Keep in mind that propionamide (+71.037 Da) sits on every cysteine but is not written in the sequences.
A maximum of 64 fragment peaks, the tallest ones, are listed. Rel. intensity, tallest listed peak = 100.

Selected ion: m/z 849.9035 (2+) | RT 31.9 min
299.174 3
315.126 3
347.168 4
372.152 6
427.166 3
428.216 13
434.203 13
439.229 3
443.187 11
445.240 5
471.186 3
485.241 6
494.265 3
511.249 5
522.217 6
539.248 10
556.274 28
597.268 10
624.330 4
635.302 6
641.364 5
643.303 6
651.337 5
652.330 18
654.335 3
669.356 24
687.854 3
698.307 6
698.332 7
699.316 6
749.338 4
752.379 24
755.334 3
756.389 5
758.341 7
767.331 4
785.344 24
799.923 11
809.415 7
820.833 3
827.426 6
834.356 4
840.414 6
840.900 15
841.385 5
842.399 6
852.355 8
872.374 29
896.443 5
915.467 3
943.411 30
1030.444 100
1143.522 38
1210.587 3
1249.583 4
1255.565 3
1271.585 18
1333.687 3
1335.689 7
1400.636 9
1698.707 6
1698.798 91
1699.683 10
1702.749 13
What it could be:
1. IANEQISASSTYSDGR (confidence 99%)
PTMs: none
Elemental formula: C69H111N21O29
Precursor mass error: +4.0 ppm
Bond coverage: 11 of 15
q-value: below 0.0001
Source protein: Neuropilin-2 (NRP2, O60462)
Residues: 288-303
Species: Homo sapiens
Order taken from the database: I1-N3, D14-R16
Marked peaks: 299.174 is b3+, 347.168 is y3+, 372.152 is internal NEQ, 428.216 is b4+, 434.203 is y4+, 443.187 is internal ANEQ, 539.248 is b5-NH3+, 556.274 is b5+, 597.268 is y5+, 641.364 is a6+, 652.330 is b6-NH3+, 669.356 is b6+, 698.307 is y6+, 756.389 is b7+, 767.331 is y7-H2O+, 785.344 is y7+, 809.415 is b8-H2O+, 827.426 is b8+, 840.900 is precursor-H2O++, 841.385 is precursor-NH3++, 872.374 is y8+, 896.443 is b9-H2O+, 943.411 is y9+, 1030.444 is y10+, 1143.522 is y11+, 1271.585 is y12+, 1400.636 is y13+, 1698.798 is precursor+

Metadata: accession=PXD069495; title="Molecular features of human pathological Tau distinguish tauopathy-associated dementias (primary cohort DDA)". organism=Homo sapiens. The sample: material: cerebral cortex; clinical group: chronic traumatic encephalopathy; extract: sarkosyl-insoluble fraction. Protease used: trypsin. Tandem mass spectra were obtained on timsTOF Pro.